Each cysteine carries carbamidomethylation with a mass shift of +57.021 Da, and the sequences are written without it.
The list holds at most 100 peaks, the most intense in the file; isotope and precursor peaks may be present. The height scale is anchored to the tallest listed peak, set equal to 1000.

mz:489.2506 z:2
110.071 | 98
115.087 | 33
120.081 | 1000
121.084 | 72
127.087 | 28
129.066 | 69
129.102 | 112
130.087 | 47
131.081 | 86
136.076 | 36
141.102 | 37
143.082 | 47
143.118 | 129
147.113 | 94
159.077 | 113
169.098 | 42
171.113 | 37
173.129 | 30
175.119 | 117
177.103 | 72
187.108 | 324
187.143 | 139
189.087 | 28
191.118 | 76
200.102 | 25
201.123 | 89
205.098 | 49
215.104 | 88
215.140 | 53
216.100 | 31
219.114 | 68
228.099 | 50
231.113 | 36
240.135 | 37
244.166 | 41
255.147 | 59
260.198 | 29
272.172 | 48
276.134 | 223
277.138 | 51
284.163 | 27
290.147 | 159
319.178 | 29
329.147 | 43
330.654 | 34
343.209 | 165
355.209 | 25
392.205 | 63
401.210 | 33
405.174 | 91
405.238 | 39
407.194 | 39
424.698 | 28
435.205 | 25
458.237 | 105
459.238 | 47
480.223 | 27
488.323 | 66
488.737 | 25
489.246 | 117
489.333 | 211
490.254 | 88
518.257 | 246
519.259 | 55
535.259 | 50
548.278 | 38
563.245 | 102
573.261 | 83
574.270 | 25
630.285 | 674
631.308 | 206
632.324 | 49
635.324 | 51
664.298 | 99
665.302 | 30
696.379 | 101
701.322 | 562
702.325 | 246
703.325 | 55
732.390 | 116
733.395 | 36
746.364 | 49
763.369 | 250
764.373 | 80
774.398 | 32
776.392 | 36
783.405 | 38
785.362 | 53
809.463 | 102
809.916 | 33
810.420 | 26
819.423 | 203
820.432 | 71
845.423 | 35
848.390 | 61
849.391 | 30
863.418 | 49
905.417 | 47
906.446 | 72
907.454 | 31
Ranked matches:
#1 ASSTLLDDR | confident
PTMs: none | Formula: C39H68N12O17 | Error: +4.2 ppm | Explained intensity: 16% | Cleavages seen: 6 of 8 | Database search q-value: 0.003 | Source protein: General vesicular transport factor p115 (Uso1, Q9Z1Z0) | Residues: 31-39 | Precursor neutral mass: 976.487 Da | Specificity: one end was not made by the enzyme
Identified fragments:
* 131.081 = a2
* 159.077 = b2
* 175.119 = y1
* 228.099 = b3-H2O
* 290.147 = y2
* 329.147 = b4-H2O
* 401.210 = y7-H2O++
* 405.174 = y3
* 489.246 = precursor++
* 518.257 = y4
* 519.259 = y4 M+1
* 732.390 = y6
* 733.395 = y6 M+1
* 819.423 = y7
* 820.432 = y7 M+1

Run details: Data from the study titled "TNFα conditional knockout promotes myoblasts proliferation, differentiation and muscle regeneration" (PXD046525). The analysed material came from Mus musculus. Sample conditions: material: primary myoblasts; genotype: floxed control (Tnf flox); time: 2 days differentiation; extract: cytoplasmic protein fraction. Protease for the digest: trypsin. Fragmentation was carried out by HCD, with Orbitrap Exploris 480 as the instrument.